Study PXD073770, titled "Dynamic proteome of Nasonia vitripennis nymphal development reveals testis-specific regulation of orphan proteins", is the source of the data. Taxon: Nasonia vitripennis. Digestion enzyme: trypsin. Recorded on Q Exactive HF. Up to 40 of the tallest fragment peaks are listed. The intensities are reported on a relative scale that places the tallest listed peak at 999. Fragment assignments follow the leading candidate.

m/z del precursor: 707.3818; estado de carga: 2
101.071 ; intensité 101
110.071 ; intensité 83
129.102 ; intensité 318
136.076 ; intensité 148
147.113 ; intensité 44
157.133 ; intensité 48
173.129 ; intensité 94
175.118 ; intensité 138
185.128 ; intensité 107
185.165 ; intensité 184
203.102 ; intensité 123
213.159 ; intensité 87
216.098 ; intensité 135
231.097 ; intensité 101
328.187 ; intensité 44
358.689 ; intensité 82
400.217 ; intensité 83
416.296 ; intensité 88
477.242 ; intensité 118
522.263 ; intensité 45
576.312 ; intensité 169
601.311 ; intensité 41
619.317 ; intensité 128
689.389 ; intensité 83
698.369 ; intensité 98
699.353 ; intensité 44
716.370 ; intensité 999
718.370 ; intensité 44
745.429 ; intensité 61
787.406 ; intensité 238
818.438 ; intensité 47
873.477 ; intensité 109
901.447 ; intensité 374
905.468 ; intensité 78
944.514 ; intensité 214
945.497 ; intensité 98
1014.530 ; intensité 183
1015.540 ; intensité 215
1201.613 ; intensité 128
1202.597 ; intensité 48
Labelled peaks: y1 = 175.118, y4 = 522.263, y5 = 619.317, y6 = 716.370, y6^2 = 358.689, y7 = 787.406, y8 = 901.447, y9 = 1014.530, b2 = 185.128, b4 = 400.217, y5-H2O = 601.311, a2 = 157.133, precursor-H2O^2 = 698.369, internal-SQ = 216.098, immonium Q = 101.071, immonium Y = 136.076, y9 iso1 = 1015.540
Candidate: LASQLNAPPPSYR (90%)
Mods: none
Chemical formula: C63H100N18O19
Monoisotopic mass: 1412.7412 Da
Source protein: Enkurin domain-containing protein (A0A7M7H0S8)
Position in protein: 207-219
Species: Nasonia vitripennis
Likely also present: TEELNKEVASNSELVQSSR [z=3] - b2 = 231.097, y4 = 477.242, y5 = 576.312, y6 = 689.389, y7 = 818.438, y8 = 905.468